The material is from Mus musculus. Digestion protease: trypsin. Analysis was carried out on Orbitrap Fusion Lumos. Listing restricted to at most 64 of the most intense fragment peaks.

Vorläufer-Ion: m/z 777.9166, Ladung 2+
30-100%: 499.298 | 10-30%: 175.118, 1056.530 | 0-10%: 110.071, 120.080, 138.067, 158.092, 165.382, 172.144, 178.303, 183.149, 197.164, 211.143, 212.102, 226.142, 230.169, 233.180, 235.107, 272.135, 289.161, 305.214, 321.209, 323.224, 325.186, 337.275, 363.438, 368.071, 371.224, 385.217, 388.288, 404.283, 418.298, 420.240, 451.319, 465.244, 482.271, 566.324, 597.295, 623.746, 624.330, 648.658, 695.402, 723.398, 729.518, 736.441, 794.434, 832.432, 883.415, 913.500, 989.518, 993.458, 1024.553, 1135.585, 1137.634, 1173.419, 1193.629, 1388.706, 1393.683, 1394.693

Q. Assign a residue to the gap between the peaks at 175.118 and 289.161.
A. Delta = 114.043; match: asparagine (N) (residue mass 114.043).

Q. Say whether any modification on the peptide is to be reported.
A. The answer is yes: a TMTpro tag on the N-terminus.

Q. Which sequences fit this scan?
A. (+304.21)-DFGVAFDPLNR
Chance of being right: 99%

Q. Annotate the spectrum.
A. 499.298 (y4), 1056.530 (b7), 175.118 (y1), 420.240 (b1), 1135.585 (y10), 723.398 (b4), 624.330 (b3), 482.271 (y4-NH3), 794.434 (b5), 305.214 (cleaved tag), 272.135 (y2-NH3), 120.080 (Imm-F), 695.402 (a4), 183.149 (internal PL-CO), 832.432 (y7), 597.295 (y5-NH3), 158.092 (y1-NH3), 325.186 (internal PLN), 211.143 (internal PL), 385.217 (y3-NH3), 289.161 (y2)

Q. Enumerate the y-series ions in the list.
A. y1, y2, y4, y7 and y10.

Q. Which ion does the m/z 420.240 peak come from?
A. m/z 420.240 is b1: the first residue (D), charge 1+.

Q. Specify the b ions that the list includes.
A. b1, b3, b4, b5 and b7.

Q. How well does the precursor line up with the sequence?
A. By calculation the m/z is 777.9154, which means an error of +1.5 ppm.